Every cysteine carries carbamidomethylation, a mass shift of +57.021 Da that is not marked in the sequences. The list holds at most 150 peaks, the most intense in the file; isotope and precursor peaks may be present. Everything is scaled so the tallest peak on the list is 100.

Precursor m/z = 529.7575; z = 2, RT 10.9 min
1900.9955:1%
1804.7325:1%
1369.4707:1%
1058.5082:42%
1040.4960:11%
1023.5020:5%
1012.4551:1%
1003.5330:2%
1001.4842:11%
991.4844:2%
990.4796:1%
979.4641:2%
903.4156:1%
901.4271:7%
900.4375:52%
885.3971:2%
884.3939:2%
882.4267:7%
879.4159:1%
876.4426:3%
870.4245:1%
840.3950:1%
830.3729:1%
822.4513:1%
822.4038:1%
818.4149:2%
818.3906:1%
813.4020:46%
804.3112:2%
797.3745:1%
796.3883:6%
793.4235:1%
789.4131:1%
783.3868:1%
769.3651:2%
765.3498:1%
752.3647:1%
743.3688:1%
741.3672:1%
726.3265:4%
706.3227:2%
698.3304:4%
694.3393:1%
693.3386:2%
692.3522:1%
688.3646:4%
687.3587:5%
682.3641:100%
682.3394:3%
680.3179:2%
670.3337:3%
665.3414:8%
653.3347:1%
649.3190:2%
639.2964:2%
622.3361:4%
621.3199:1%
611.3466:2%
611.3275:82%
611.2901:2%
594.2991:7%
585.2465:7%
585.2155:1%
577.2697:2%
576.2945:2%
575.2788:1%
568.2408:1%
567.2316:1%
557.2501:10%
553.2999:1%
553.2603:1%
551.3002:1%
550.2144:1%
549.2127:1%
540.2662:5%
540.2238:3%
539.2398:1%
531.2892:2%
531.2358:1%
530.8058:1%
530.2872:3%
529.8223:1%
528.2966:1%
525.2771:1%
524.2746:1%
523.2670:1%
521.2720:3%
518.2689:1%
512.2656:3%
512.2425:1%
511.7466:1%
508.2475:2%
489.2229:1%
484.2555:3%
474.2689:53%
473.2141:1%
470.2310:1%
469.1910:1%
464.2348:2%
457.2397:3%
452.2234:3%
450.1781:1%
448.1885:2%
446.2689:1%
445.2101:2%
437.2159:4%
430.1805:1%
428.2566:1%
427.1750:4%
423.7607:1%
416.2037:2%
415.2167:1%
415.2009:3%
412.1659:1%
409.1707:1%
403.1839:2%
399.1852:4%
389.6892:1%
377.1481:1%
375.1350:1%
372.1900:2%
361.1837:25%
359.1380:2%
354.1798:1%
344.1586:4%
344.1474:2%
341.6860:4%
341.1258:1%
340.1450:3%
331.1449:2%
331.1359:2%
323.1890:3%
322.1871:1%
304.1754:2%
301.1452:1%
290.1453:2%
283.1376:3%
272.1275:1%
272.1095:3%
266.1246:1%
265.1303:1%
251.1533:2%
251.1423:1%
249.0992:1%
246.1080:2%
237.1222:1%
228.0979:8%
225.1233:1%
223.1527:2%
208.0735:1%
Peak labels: 228.0979: b3-H2O; 246.1080: b3; 290.1453: y2; 322.1871: AHL internal; 340.1450: MAH internal; 341.6860: y6^2+; 344.1586: y3-NH3; 359.1380: b4-H2O; 361.1837: y3; 377.1481: b4; 427.1750: SMAH internal; 430.1805: b5-H2O; 437.2159: HLAD internal; 448.1885: b5; 457.2397: y4-NH3; 474.2689: y4; 557.2501: a6; 567.2316: b6-H2O; 585.2465: b6; 594.2991: y5-NH3; 611.3275: y5; 665.3414: y6-NH3; 670.3337: a7; 680.3179: b7-H2O; 682.3641: y6; 698.3304: b7; 741.3672: a8; 769.3651: b8; 813.4020: y7; 882.4267: y8-H2O; 884.3939: b9; 885.3971: b9 iso1; 900.4375: y8; 1001.4842: y9; 1058.5082: prec
Best match: GTSMAHLADR
Conf.: high
Chemical formula: C42H71N15O15S
Precursor mass error: +2.8 ppm
Intensity explained: 71%
Backbone bonds with an ion: 9 of 9
Order not shown by the fragments: none

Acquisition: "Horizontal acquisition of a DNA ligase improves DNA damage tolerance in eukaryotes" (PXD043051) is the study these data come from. The sample was prepared from Adineta vaga. Conditions of this sample: material: whole animal soluble protein extract. The proteins had been digested by trypsin. Acquisition instrument: timsTOF Pro.